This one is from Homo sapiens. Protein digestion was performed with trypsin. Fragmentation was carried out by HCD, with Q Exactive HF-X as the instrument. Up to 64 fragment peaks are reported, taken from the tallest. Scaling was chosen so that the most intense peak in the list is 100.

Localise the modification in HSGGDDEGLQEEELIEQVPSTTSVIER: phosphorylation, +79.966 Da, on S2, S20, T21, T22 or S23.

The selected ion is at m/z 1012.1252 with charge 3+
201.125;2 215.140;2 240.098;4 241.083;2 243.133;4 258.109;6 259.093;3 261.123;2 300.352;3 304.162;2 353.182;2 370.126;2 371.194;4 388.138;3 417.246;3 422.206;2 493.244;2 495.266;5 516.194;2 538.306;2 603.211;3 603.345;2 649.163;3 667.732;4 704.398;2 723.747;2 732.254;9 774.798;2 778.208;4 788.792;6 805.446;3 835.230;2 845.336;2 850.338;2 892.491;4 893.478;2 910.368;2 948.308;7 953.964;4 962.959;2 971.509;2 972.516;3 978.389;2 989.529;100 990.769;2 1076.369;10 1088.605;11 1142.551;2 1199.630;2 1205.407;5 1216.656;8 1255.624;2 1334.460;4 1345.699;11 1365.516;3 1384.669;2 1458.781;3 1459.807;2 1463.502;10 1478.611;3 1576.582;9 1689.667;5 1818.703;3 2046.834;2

The modification sits at S2, so the peptide is HS[Phospho]GGDDEGLQEEELIEQVPSTTSVIER. Putting the modification on S2 matches y9 at 989.529, y10 at 1088.605 and y12 at 1345.699; putting it on S20 does not. It is S2, and not T21, that fits y9 at 989.529, y10 at 1088.605 and y12 at 1345.699. ion(s): y9 at 989.529, y10 at 1088.605 and y12 at 1345.699 | fits: S2 | does not fit: T22.

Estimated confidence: 99%
Explained peaks: 215.140 internal EL-CO, 240.098 internal QE-H2O, 241.083 internal EE-H2O, 243.133 internal EL, 258.109 internal QE, 259.093 internal EE, 304.162 y2, 353.182 internal LQE-H2O, 370.126 internal EEE-H2O, 371.194 internal LQE, 388.138 internal EEE, 417.246 y3, 495.266 y9++, 516.194 internal QEEE, 603.211 b11++, 603.345 y5, 649.163 b6, 667.732 b12++, 704.398 y6, 723.747 b13-NH3++, 732.254 b13++, 778.208 b7, 788.792 b14++, 805.446 y7, 835.230 b8, 845.336 b15++, 850.338 b9-H3PO4, 948.308 b9, 971.509 y9-H2O, 972.516 y9-NH3, 978.389 b10-H3PO4, 989.529 y9, 1076.369 b10, 1088.605 y10, 1199.630 y11-NH3, 1205.407 b11, 1216.656 y11, 1334.460 b12, 1345.699 y12, 1365.516 b13-H3PO4, 1458.781 y13, 1463.502 b13, 1478.611 b14-H3PO4, 1576.582 b14, 1689.667 b15, 1818.703 b16